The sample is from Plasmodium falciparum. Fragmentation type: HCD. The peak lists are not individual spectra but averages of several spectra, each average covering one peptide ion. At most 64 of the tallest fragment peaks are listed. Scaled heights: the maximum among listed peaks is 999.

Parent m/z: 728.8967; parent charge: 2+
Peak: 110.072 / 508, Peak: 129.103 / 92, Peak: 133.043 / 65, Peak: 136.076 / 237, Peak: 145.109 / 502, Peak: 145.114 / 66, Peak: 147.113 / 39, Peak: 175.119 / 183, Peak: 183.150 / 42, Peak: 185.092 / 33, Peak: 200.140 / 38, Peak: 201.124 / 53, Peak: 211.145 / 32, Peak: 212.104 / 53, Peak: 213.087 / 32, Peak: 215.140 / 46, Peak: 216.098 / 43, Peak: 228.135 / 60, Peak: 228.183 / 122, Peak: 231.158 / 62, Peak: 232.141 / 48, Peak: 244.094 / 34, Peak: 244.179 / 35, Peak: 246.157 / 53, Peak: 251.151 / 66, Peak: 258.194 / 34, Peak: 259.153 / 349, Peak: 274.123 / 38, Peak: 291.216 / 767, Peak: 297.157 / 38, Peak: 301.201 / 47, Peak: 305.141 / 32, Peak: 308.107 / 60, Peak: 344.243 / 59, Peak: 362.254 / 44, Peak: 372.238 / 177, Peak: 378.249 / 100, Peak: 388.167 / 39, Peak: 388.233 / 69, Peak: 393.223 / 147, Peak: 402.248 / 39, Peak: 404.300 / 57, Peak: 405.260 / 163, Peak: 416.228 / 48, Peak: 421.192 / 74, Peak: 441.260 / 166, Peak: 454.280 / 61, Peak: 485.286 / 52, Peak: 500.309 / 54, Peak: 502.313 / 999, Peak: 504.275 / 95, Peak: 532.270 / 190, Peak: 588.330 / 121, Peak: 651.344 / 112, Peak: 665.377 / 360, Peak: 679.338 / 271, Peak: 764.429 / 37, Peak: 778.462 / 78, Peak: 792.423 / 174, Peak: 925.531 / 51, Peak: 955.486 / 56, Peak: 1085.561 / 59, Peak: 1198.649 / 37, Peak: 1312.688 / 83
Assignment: [iTRAQ4plex]-NLC[Carbamidomethyl]FIYPNK[iTRAQ4plex] (high)
PTMs: an iTRAQ 4-plex tag on the N-terminus, carbamidomethylation on C3 and an iTRAQ 4-plex tag on K9; Chemical formula: C62[13C]6H105N15[15N]2O16S; Share of listed intensity explained: 66%; Backbone bonds with an ion: 8 of 8; Residues whose order the peaks leave open: none
Fragment matches: 291.216 -> y1, 405.260 -> y2, 502.313 -> y3, 665.377 -> y4, 778.462 -> y5, 925.531 -> y6, 1085.561 -> y7, 1198.649 -> y8, 259.153 -> b1, 372.238 -> b2, 532.270 -> b3, 679.338 -> b4, 792.423 -> b5, 955.486 -> b6, 388.233 -> y2-17, 485.286 -> y3-17, 231.158 -> a1, 344.243 -> a2, 504.275 -> a3, 651.344 -> a4, 764.429 -> a5, 212.104 -> internal PN, 274.123 -> internal LC[Carbamidomethyl], 308.107 -> internal C[Carbamidomethyl]F, 421.192 -> internal LC[Carbamidomethyl]F, 133.043 -> Imm-C(cam), 136.076 -> Imm-Y, 145.109 -> cleaved tag